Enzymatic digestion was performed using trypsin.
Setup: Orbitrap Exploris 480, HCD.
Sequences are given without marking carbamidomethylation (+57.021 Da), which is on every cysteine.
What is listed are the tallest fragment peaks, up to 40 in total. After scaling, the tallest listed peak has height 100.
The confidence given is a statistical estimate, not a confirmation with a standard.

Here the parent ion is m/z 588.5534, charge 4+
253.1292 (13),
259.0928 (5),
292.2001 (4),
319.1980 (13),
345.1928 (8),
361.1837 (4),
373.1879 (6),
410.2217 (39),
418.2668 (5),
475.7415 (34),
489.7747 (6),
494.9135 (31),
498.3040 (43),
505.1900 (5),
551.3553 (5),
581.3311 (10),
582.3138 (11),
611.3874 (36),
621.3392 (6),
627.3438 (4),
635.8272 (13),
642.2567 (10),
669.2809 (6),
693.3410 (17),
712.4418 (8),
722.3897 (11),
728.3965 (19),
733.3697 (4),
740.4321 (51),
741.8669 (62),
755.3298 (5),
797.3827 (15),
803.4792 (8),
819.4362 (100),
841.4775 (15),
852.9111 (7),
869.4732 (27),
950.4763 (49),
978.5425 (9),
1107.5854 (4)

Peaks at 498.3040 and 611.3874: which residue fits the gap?
A gap of 113.0834 fits leucine or isoleucine (L/I), residue mass 113.0841.

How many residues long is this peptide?
19 residues in total.

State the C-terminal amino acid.
Lysine (K).

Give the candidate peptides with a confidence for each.
VRLELEEPDYEHIFYVTAK
Conf.: 99%

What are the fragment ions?
259.0928 is int EE; 319.1980 is y3+; 418.2668 is y4+; 489.7747 is y8++; 494.9135 is y12+++; 498.3040 is b4+; 505.1900 is int EPDY; 581.3311 is y5+; 611.3874 is b5+; 635.8272 is y10++; 642.2567 is int PDYEH; 693.3410 is y11++; 728.3965 is y6+; 740.4321 is b6+; 741.8669 is y12++; 797.3827 is y13-H2O++; 841.4775 is y7+; 869.4732 is b7+; 978.5425 is y8+; 1107.5854 is y9+

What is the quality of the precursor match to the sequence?
The calculated value is m/z 588.5534, and the resulting error is 0.0 ppm.

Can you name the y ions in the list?
y3, y4, y5, y6, y7, y8, y9, y10, y11 and y12.

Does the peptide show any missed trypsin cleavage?
Uncut after R2; total 1.

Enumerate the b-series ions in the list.
b4, b5, b6 and b7.